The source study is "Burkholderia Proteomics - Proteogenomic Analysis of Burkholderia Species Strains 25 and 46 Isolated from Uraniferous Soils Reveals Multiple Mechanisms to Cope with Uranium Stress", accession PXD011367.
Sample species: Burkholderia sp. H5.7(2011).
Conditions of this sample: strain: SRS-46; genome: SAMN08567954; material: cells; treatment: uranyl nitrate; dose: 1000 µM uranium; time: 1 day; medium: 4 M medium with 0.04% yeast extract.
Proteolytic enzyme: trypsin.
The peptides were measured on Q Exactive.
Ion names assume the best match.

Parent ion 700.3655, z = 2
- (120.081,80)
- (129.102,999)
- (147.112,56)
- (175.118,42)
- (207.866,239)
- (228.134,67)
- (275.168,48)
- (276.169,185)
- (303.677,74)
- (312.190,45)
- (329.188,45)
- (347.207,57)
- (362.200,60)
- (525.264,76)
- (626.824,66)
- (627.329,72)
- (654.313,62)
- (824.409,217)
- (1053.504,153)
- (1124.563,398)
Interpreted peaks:
mz,ion
147.11,y1
275.17,y3
362.20,y4
525.26,y5
654.31,y6
824.41,y8
1053.50,y10
1124.56,y11
626.82,y12^2
276.17,b2
347.21,b3
129.10,y1-H2O
120.08,imm. F
627.33,y12^2 13C
Suggested sequence: FKATQGLEYSGAK (prob. 0.99)
Matched intensity: 83%; Bonds covered: 9 of 12; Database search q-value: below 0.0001; Residues the ladder does not order: T4-Q5, G6-L7, G11-A12